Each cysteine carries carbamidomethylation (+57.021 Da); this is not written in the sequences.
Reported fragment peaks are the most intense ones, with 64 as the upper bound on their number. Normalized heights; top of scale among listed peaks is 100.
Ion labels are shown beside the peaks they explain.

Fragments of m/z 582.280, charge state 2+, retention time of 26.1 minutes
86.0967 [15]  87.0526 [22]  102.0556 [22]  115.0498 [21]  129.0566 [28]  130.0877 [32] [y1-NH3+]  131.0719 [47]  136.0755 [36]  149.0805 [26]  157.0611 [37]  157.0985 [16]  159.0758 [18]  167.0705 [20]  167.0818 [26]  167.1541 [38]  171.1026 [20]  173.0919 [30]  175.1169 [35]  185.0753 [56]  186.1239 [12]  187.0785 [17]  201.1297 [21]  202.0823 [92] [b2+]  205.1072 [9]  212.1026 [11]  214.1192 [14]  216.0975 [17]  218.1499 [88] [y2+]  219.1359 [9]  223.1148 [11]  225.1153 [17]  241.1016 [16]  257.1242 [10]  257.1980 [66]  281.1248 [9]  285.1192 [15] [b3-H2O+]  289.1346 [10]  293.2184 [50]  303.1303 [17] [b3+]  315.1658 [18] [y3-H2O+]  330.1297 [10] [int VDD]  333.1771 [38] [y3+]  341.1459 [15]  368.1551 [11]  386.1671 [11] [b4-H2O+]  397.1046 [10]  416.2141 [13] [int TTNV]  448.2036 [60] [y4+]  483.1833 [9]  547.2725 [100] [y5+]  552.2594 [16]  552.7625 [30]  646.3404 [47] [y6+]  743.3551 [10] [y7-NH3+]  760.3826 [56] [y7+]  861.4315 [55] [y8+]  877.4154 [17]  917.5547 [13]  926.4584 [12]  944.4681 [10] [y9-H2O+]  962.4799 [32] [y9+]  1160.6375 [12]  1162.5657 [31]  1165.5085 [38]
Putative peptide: SNTTNVVDDAK (confidence 99%)
Formula: C46H78N14O21
Bond coverage: 8 of 10
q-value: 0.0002
Measured neutral mass: 1162.545 Da
Order taken from the database: S1-N2, A10-K11

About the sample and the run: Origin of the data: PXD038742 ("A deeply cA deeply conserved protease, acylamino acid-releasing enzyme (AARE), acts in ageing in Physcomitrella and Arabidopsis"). Conditions of this sample: organism: Physcomitrella patens. Proteolysis was carried out with trypsin. These spectra were measured on Q Exactive.